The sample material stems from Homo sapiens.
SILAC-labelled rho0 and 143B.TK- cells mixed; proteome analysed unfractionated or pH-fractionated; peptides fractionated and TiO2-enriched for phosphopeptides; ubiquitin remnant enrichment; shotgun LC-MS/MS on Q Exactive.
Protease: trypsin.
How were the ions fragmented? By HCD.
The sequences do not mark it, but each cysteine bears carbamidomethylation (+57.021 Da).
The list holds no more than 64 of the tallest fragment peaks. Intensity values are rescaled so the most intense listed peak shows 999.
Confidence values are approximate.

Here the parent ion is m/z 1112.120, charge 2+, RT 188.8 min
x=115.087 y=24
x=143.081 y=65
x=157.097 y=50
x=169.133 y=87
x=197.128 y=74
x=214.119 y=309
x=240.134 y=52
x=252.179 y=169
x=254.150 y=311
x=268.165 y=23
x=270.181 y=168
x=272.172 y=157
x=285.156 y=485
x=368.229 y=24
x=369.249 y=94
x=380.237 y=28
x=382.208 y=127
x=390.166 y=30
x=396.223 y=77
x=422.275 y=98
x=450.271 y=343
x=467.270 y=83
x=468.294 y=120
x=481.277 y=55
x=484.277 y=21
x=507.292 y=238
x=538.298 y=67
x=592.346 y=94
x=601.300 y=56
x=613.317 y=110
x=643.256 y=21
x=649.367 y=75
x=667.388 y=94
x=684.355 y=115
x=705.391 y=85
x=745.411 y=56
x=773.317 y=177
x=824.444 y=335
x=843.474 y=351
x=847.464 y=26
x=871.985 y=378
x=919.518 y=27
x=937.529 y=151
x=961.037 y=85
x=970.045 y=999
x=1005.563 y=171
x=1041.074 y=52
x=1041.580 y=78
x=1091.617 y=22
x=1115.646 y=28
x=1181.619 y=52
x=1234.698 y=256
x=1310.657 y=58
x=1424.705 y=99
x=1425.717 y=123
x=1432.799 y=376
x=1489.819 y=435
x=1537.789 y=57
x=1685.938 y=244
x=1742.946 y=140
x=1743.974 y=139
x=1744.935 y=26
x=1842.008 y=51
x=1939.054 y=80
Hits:
- (carb)-VAAPVGPVGPTPTVLPMGAPVPR - near certain, 99%
Modifications: carbamylation on the N-terminus | From protein: Splicing factor 3B subunit 2 (SF3B2, Q13435) | Protein positions: 223-245
Assignments:
272.172  y2
468.294  y4
824.444  y8
937.529  y9
1234.698  y12
1432.799  y14
1489.819  y15
745.411  y15²⁺
1685.938  y17
843.474  y17²⁺
871.985  y18²⁺
970.045  y20²⁺
1005.563  y21²⁺
1041.074  y22²⁺
143.081  b1
214.119  b2
285.156  b3
382.208  b4
481.277  b5
538.298  b6
961.037  y20-H2O²⁺
115.087  a1
157.097  int VG
169.133  int PV-CO
197.128  int PV
240.134  int AAP
254.150  int PVG
268.165  int APV
450.271  int PVGPV
507.292  int PVGPVG
1041.580  y22²⁺ 13C